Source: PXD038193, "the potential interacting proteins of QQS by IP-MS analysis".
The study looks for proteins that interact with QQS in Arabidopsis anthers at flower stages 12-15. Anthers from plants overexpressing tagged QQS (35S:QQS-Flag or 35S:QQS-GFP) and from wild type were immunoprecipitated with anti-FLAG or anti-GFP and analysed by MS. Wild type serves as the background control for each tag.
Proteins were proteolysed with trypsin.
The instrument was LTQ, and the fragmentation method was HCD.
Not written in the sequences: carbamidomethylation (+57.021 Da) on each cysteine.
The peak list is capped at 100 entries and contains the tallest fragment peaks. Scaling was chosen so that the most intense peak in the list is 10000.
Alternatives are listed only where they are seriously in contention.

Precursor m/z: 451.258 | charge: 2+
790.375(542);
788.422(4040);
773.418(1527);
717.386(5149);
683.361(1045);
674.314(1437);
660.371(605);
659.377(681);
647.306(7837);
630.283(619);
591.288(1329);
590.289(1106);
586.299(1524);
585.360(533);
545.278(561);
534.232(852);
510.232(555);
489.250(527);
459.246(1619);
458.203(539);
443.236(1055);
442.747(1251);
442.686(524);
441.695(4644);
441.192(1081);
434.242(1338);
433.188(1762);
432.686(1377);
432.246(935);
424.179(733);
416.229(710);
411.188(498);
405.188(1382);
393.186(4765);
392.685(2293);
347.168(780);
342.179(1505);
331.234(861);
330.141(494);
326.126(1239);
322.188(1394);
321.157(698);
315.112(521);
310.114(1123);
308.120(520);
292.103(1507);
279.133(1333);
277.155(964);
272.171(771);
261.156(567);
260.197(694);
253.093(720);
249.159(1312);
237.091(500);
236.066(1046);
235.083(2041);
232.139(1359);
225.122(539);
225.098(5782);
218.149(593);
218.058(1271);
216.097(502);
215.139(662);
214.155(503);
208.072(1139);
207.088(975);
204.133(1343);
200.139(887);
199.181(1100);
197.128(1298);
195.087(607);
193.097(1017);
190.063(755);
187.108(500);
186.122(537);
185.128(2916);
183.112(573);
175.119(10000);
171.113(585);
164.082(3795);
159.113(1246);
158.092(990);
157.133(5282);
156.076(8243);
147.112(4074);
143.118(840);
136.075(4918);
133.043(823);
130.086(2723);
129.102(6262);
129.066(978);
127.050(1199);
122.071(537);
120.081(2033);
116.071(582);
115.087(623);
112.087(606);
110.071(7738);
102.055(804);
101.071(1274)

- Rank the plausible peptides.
    LAGNSQALK (99%)

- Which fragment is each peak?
  147.11	y1
260.20	y2
331.23	y3
660.37	y6
717.39	y7
788.42	y8
185.13	b2
129.10	y1-H2O
130.09	y1-NH3
157.13	a2
214.16	a3
442.75	precursor-NH3²⁺
101.07	imm Q